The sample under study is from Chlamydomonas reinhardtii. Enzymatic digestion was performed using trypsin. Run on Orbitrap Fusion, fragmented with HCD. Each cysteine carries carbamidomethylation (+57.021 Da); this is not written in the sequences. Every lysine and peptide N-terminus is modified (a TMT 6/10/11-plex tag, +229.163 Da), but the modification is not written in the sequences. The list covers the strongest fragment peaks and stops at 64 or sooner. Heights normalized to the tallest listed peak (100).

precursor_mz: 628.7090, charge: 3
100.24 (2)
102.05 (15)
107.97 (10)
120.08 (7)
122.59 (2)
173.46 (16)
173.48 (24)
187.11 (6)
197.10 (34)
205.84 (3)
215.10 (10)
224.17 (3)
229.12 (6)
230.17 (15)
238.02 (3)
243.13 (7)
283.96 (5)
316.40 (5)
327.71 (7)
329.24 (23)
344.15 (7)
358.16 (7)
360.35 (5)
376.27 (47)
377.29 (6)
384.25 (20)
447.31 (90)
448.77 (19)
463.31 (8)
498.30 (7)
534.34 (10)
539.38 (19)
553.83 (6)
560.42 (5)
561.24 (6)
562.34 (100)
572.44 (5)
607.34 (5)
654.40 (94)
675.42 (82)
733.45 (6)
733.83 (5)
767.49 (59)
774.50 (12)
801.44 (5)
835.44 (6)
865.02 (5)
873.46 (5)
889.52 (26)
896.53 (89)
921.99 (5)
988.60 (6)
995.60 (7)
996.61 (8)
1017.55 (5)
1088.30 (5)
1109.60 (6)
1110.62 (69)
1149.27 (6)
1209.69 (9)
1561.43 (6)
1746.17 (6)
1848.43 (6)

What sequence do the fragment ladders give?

Taking the precursor at m/z 628.7090 with its charge of 3+, we get a neutral mass of 1883.105 Da.

We read the y series from the C-terminus, starting from water plus a proton (19.018):
y1 376.27: +357.25 = K(+229.16)
y2 447.31: +71.04 = A
y3 562.34: +115.03 = D
y4 675.42: +113.08 = L/I
y6 889.52: +214.10 = a mass that would fit D + V
Final y -> MH+: 994.59 = residues left unassigned

Series: b; read from: N-terminus; start: a proton (1.007):
b1 329.24: +328.23 = V with the terminal +229.16
b3 539.38: +210.14 = a mass that would fit L/I + P
b4 654.40: +115.02 = D
b5 767.49: +113.09 = L/I
b6 896.53: +129.04 = E
b7 995.60: +99.07 = V
b8 1110.62: +115.02 = D
b9 1209.69: +99.07 = V

The steps fix V[210.14]DLEVDVLDAK, where a mass stands for residues that they leave open. L = Leu or Ile.

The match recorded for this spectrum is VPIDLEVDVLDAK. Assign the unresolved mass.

PI weighs 210.137, for the gap of 210.14.
Total: 1883.102 Da calculated, 1883.105 Da from the precursor.

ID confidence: 99%
Interpreted peaks: 376.27 -> y(1) +K, 447.31 -> y(2) +A, 562.34 -> y(3) +D, 675.42 -> y(4) +L, 889.52 -> y(6) +DV, 329.24 -> b(1) +V, 539.38 -> b(3) +PI, 654.40 -> b(4) +D, 767.49 -> b(5) +L, 896.53 -> b(6) +E, 995.60 -> b(7) +V, 1110.62 -> b(8) +D, 1209.69 -> b(9) +V, 187.11 -> VD-CO internal, 215.10 -> VD internal, 229.12 -> ID internal, 243.13 -> LE internal, 344.15 -> EVD internal, 102.05 -> imm(E), 230.17 -> tag ion, 996.61 -> b(7) isotope